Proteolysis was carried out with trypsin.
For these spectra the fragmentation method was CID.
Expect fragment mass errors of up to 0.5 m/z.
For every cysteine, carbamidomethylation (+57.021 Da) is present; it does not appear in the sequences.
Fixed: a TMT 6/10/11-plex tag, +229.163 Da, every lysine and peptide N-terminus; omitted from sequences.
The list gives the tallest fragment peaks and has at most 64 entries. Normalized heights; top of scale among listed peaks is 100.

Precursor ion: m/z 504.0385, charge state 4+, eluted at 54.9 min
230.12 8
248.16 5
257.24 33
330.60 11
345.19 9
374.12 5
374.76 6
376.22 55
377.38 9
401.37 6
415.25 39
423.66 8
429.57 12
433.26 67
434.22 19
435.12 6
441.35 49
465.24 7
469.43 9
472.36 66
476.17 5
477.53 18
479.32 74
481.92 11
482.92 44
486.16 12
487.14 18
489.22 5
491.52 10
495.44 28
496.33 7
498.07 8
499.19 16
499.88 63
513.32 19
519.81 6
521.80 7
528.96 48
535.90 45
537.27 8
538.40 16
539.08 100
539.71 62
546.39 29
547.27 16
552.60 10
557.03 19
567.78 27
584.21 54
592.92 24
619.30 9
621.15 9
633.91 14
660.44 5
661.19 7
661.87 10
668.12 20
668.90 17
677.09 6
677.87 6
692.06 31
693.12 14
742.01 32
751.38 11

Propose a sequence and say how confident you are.
DYLAHQIPVSFHK (confident, 99%)

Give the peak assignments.
257.24 y2(2+), 345.19 b1, 376.22 y1, 377.38 y1 iso1, 415.25 b5(2+), 441.35 y9(3+), 472.36 y6(2+), 479.32 b6(2+), 499.88 precursor-H2O(4+), 513.32 y2, 528.96 y7(2+), 535.90 b7(2+), 584.21 b8(2+), 592.92 y8(2+), 621.15 b3, 633.91 b9(2+), 660.44 y3, 661.87 y9(2+)

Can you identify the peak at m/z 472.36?
m/z 472.36, ion y6(2+), the last 6 residues (PVSFHK), charge 2+.

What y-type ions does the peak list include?
y1, y2, y3, y6, y7, y8 and y9.

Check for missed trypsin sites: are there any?
Missed cleavages: none.